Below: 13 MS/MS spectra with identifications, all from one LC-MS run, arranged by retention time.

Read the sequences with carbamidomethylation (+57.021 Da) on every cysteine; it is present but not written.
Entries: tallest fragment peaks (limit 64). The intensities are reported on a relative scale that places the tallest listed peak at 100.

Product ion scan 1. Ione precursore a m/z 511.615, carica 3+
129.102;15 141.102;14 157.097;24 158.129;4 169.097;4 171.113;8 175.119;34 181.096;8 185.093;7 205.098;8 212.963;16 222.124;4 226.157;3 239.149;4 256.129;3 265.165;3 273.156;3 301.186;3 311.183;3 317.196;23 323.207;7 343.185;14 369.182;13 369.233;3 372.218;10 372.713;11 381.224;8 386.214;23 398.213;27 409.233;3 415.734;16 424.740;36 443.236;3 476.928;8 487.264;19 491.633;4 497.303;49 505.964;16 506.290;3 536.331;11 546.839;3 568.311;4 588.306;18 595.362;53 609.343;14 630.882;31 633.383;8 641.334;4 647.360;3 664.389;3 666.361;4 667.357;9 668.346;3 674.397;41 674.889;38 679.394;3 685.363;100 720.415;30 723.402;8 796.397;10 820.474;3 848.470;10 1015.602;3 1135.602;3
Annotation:
y6: 685.36
y12²⁺: 674.89
b8²⁺: 424.74
y1: 175.12
b7: 720.42
b4: 398.21
a2: 157.10
y3: 386.21
y4: 487.26
y5: 588.31
b8-H2O²⁺: 415.73
y6²⁺: 343.19
y3-NH3: 369.18
b8: 848.47
y7-NH3: 796.40
y6-H2O: 667.36
y13²⁺: 723.40
int. PGRPPK: 633.38
int. PPK: 323.21
b2: 185.09
y12-NH3²⁺: 666.36
y10²⁺: 568.31
int. PGR: 311.18
a8: 820.47
int. PK: 226.16
y10: 1135.60
y6-NH3: 668.35
ID: SPGRPPKQPTTPNR (99%)
Measured neutral mass: 1531.823 Da

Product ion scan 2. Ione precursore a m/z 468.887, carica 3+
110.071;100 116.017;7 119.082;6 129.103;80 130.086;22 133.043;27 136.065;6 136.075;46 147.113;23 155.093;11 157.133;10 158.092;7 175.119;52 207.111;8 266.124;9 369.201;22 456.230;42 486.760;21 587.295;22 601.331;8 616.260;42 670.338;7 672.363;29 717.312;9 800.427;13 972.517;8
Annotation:
imm(H): 110.07
y1: 175.12
y4: 456.23
y5: 616.26
imm(C(cam)): 133.04
y3: 369.20
b5: 587.30
y6: 717.31
b6-H2O: 670.34
y1-NH3: 158.09
b2-NH3²⁺: 136.07
ID: MREIGTTCSGHR (99%)
Measured neutral mass: 1403.639 Da

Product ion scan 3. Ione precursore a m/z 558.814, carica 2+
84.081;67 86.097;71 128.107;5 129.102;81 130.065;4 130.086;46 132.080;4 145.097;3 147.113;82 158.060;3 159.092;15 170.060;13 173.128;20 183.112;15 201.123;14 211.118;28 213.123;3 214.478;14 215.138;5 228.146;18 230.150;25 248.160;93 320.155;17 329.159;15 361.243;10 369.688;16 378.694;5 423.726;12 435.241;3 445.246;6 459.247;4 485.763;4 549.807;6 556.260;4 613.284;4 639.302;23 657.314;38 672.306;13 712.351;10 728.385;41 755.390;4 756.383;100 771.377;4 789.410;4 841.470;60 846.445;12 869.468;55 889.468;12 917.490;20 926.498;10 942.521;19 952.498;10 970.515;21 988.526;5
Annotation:
b7: 756.38
y2: 248.16
y1: 147.11
y1-H2O: 129.10
imm(L/I): 86.10
imm(K-NH3): 84.08
a8: 841.47
b8: 869.47
y1-NH3: 130.09
a7: 728.39
b6: 657.31
b2-NH3: 211.12
y2-H2O: 230.15
b6-H2O: 639.30
b9: 970.52
int. TV-CO: 173.13
a9: 942.52
b2: 228.15
b6-H2O²⁺: 320.16
b7-H2O²⁺: 369.69
b6²⁺: 329.16
int. TV-H2O: 183.11
int. TV: 201.12
y8: 889.47
b9-H2O: 952.50
y3: 361.24
prec-H2O²⁺: 549.81
y8²⁺: 445.25
b7²⁺: 378.69
int. IT: 215.14
b5: 556.26
b9²⁺: 485.76
b8²⁺: 435.24
ID: ARPCATVITK (99%)
Measured neutral mass: 1115.613 Da

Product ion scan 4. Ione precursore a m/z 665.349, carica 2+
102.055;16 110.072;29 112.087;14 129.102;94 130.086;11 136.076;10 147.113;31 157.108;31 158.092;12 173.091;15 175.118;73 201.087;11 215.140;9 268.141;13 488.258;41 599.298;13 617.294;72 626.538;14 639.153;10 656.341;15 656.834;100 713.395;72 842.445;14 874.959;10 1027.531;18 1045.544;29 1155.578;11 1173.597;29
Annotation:
prec-NH3²⁺: 656.83
y1: 175.12
y5: 617.29
b6: 713.40
y4: 488.26
y1-H2O: 157.11
y10: 1173.60
y9: 1045.54
b9: 1027.53
imm(E): 102.06
int. EA-CO: 173.09
prec-H2O²⁺: 656.34
imm(R-NH3): 112.09
b7: 842.45
b2-NH3: 268.14
y5-H2O: 599.30
y1-NH3: 158.09
b10: 1155.58
int. EA: 201.09
int. TL: 215.14
ID: RQVTLDEANQR (99%)
Measured neutral mass: 1328.683 Da

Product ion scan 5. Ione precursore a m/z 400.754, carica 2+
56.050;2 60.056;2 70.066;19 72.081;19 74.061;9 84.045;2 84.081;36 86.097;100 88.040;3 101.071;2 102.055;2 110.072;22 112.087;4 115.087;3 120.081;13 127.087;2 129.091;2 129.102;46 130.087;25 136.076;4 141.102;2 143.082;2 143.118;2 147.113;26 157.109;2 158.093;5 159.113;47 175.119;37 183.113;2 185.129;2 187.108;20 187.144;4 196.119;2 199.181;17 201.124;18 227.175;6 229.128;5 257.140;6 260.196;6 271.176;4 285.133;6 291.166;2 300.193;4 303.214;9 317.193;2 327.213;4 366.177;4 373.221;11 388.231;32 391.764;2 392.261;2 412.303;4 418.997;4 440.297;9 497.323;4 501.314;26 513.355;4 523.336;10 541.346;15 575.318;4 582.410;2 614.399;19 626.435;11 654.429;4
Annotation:
imm(L/I): 86.10
a2: 159.11
y1: 175.12
y4: 388.23
y5: 501.31
b2: 187.11
y6: 614.40
imm(V): 72.08
int. II-CO: 199.18
int. II: 227.18
y1-NH3: 158.09
y2-NH3: 229.13
imm(R-NH3): 112.09
b3: 300.19
int. AA-CO: 115.09
int. IA: 185.13
y3: 317.19
int. AA: 143.08
y1-H2O: 157.11
ID: SVIIAAAR (98%)
Measured neutral mass: 799.493 Da

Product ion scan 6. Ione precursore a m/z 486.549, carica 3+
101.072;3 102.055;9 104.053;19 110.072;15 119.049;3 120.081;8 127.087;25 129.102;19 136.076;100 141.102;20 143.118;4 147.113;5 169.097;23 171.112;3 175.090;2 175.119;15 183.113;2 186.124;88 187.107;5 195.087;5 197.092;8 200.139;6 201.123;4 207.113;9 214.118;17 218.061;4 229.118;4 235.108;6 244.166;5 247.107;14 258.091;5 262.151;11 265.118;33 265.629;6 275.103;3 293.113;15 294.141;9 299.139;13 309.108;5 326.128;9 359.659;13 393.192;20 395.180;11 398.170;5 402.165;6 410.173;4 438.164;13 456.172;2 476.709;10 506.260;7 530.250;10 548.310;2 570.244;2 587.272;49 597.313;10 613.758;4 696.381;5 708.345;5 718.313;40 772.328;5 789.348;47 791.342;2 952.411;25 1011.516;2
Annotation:
imm(Y): 136.08
a2: 186.12
y5: 587.27
y7: 789.35
y6: 718.31
int. EY-CO: 265.12
y8: 952.41
y3: 393.19
imm(M): 104.05
b2: 214.12
int. EY: 293.11
y1: 175.12
imm(H): 110.07
y6²⁺: 359.66
int. EYY-H2O: 438.16
y2: 262.15
y7²⁺: 395.18
y4: 530.25
y8²⁺: 476.71
imm(E): 102.06
y5²⁺: 294.14
int. YA-CO: 207.11
int. MGH: 326.13
b2-NH3: 197.09
int. YA: 235.11
y4²⁺: 265.63
int. YYA: 398.17
y7-NH3: 772.33
int. GH: 195.09
int. VE: 229.12
int. VE-CO: 201.12
y10-H2O²⁺: 613.76
int. EY-H2O: 275.10
y5-NH3: 570.24
int. EYY: 456.17
ID: NVEYYAMGHMSR (99%)
Measured neutral mass: 1456.625 Da

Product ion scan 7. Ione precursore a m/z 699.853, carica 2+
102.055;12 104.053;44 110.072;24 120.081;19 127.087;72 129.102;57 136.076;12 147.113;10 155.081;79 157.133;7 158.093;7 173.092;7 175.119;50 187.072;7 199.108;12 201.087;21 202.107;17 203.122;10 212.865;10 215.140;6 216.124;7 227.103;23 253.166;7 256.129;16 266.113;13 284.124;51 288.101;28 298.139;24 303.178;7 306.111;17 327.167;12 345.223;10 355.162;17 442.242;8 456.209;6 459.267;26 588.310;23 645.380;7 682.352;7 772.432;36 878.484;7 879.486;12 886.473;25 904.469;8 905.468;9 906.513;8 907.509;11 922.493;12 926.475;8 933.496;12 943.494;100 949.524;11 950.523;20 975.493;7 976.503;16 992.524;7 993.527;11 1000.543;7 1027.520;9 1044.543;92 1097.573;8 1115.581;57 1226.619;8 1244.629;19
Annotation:
y9: 943.49
y10: 1044.54
b2: 155.08
a2: 127.09
y11: 1115.58
b3: 284.12
y1: 175.12
y7: 772.43
y4: 459.27
y8: 886.47
int. PEA: 298.14
int. PE: 227.10
y5: 588.31
int. EA: 201.09
y12: 1244.63
b4: 355.16
a3: 256.13
b3-H2O: 266.11
int. PE-CO: 199.11
imm(E): 102.06
a4: 327.17
y3: 345.22
y10-NH3: 1027.52
y9-NH3: 926.48
y12-H2O: 1226.62
y11-H2O: 1097.57
y4-NH3: 442.24
int. AT: 173.09
y1-NH3: 158.09
b5: 456.21
ID: GPEATGNALENGLR (99%)
Measured neutral mass: 1397.691 Da

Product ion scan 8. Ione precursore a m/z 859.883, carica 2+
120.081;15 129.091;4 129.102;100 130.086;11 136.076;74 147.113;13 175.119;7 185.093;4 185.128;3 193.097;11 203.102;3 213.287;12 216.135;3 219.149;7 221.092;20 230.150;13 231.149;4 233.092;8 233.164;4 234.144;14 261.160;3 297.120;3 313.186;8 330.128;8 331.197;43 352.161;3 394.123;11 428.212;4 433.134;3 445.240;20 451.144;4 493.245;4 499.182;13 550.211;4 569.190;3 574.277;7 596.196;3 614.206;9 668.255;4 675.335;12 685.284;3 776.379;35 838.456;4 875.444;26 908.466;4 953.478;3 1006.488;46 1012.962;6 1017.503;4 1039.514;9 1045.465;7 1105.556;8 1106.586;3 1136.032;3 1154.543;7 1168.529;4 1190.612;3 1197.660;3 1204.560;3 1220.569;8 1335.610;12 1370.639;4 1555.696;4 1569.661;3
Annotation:
y1-H2O: 129.10
imm(Y): 136.08
y9: 1006.49
y3: 331.20
y7: 776.38
y8: 875.44
y4: 445.24
b2: 221.09
y2: 234.14
b4: 499.18
y1: 147.11
y12: 1335.61
y6: 675.34
int. YDD: 394.12
a2: 193.10
y1-NH3: 130.09
b5: 614.21
y10: 1105.56
y3-H2O: 313.19
y11: 1220.57
int. DDV: 330.13
y5: 574.28
y4-NH3: 428.21
int. GYDD: 451.14
int. PS: 185.09
y14: 1555.70
int. TT: 203.10
y2-H2O: 216.14
b5-H2O: 596.20
ID: YGYDDVMVTTENPSK (99%)
Measured neutral mass: 1717.751 Da

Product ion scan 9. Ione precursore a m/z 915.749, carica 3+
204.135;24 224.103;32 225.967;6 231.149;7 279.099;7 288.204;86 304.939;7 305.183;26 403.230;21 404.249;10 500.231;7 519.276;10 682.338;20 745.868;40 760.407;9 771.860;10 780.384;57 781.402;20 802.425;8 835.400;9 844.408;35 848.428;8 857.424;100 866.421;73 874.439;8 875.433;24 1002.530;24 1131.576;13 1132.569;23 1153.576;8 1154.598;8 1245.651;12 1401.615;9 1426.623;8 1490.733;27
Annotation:
b7: 866.42
y3: 305.18
y2: 204.14
y6: 682.34
y7: 781.40
y5: 519.28
y4: 404.25
ID: KFFNEAEESKDDDM(+15.99)YVVYDVTGK (90%)
Measured neutral mass: 2744.225 Da

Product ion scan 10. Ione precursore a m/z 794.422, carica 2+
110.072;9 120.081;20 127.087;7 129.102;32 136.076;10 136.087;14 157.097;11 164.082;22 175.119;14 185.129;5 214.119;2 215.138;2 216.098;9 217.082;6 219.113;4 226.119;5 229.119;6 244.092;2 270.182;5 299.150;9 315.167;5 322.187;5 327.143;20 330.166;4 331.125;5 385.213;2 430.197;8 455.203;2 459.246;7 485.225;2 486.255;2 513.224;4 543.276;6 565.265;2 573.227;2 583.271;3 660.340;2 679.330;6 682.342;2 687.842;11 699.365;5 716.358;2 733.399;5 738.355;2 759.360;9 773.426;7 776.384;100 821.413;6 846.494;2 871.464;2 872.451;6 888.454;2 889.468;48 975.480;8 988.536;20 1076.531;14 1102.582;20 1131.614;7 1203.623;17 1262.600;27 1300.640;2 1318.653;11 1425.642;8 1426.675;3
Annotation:
y6: 776.38
y7: 889.47
a2: 129.10
imm(F): 120.08
y9: 1102.58
y8: 988.54
y10: 1203.62
y1: 175.12
y11: 1318.65
b2: 157.10
imm(Y): 136.08
imm(H): 110.07
int. TN: 216.10
y6-NH3: 759.36
int. DTNV: 430.20
y3: 459.25
int. LD: 229.12
y5: 679.33
int. DT: 217.08
y9-NH3²⁺: 543.28
y2: 322.19
int. DTN: 331.13
int. TNV: 315.17
b7: 699.37
b3: 270.18
int. LDT: 330.17
b6-NH3: 583.27
b5: 486.26
int. NV: 214.12
b7-NH3: 682.34
y11-H2O: 1300.64
int. PGYH: 455.20
ID: GVLDTNVLPGYHFR (90%)
Measured neutral mass: 1586.829 Da

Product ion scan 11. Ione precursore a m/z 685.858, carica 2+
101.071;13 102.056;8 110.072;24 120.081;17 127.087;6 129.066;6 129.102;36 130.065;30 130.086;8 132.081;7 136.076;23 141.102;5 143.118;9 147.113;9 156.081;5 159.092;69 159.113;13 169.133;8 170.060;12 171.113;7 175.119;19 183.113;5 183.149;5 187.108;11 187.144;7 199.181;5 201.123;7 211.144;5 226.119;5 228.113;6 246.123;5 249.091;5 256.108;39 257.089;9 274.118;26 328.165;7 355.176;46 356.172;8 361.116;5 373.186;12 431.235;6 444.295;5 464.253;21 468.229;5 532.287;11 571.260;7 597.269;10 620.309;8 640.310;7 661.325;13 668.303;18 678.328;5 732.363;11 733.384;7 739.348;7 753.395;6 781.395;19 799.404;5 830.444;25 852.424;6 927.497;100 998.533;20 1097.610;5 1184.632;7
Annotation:
y8: 927.50
imm(W): 159.09
b3-H2O: 355.18
b2-H2O: 256.11
y1-H2O: 129.10
b2: 274.12
y7: 830.44
y8²⁺: 464.25
y9: 998.53
int. PPLCEA: 668.30
int. SV-CO: 159.11
b3: 373.19
int. SV: 187.11
int. PPLCE: 597.27
int. VA-CO: 143.12
y1: 147.11
y1-NH3: 130.09
imm(E): 102.06
y5: 620.31
y6: 733.38
y11: 1184.63
int. VA: 171.11
int. PL-CO: 183.15
a2: 246.12
y10: 1097.61
int. PPLC: 468.23
int. CEA: 361.12
int. PL: 211.14
ID: WSVAPPLCEAIK (99%)
Measured neutral mass: 1369.701 Da

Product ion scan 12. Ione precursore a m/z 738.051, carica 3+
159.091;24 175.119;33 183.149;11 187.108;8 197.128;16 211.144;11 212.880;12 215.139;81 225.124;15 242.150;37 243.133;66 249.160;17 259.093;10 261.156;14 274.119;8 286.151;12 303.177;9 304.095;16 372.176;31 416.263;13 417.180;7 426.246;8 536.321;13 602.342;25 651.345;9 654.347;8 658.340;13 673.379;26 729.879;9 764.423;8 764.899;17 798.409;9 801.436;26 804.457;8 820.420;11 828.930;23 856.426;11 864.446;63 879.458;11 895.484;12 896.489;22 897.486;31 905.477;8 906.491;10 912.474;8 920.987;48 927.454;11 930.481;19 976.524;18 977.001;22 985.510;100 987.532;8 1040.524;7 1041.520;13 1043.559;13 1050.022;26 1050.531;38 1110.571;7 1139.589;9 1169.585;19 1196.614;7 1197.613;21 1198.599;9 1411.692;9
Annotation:
y16²⁺: 985.51
a2: 215.14
b2: 243.13
y14²⁺: 864.45
y15²⁺: 920.99
y17²⁺ iso1: 1050.53
int. IQ: 242.15
y1: 175.12
b3: 372.18
y17²⁺: 1050.02
y5: 673.38
y6: 801.44
y4: 602.34
imm(W): 159.09
y13²⁺: 828.93
y16-NH3²⁺: 977.00
y7: 930.48
b10: 1169.59
y12²⁺: 764.90
b2-H2O: 225.12
y8: 1043.56
y17-NH3²⁺: 1041.52
y3: 416.26
y2-NH3: 286.15
y13-NH3²⁺: 820.42
int. EE: 259.09
y2: 303.18
b12: 1411.69
y7-H2O: 912.47
ID: LEELAQAREELEQAWIQR (99%)
Measured neutral mass: 2211.131 Da

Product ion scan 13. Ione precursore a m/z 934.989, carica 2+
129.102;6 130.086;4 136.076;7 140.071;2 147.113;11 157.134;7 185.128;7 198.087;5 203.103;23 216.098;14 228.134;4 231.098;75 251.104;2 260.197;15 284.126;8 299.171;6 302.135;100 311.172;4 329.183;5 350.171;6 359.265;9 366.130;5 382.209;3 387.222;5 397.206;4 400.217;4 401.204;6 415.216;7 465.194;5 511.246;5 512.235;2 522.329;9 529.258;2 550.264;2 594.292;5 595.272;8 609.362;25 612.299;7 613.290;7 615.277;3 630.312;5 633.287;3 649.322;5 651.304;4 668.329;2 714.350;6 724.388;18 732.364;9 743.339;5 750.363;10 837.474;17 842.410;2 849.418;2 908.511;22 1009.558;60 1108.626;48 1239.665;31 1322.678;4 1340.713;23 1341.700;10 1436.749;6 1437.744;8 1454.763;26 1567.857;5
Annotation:
b3: 302.14
b2: 231.10
y9: 1009.56
y10: 1108.63
y11: 1239.67
y13: 1454.76
y5: 609.36
y12: 1340.71
a2: 203.10
y8: 908.51
y6: 724.39
y7: 837.47
y2: 260.20
int. NT: 216.10
y1: 147.11
y3: 359.27
y4: 522.33
y13-H2O iso1: 1437.74
b3-H2O: 284.13
b4: 415.22
imm(Y): 136.08
b6-H2O: 612.30
b6-NH3: 613.29
int. AL: 185.13
int. AL-CO: 157.13
y1-H2O: 129.10
int. ALN: 299.17
y13-H2O: 1436.75
int. TALD: 401.20
int. SYV: 350.17
a4: 387.22
b6: 630.31
int. NT-H2O: 198.09
b7-H2O: 743.34
int. LNT: 329.18
int. DSY: 366.13
b4-H2O: 397.21
int. LN: 228.13
int. ALNT: 400.22
y1-NH3: 130.09
int. LNT-H2O: 311.17
int. SY: 251.10
b5-NH3: 512.24
b5: 529.26
b8-H2O: 842.41
ID: TEALNTMVTALDSYVIK (99%)
Measured neutral mass: 1867.963 Da

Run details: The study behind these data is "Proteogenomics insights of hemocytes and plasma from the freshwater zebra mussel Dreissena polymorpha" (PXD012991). Sample from Dreissena polymorpha. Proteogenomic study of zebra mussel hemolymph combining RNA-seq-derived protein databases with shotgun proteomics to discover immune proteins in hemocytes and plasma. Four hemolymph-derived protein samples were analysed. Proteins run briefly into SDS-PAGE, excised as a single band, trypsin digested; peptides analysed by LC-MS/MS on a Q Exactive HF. Peptides were generated by digestion with trypsin.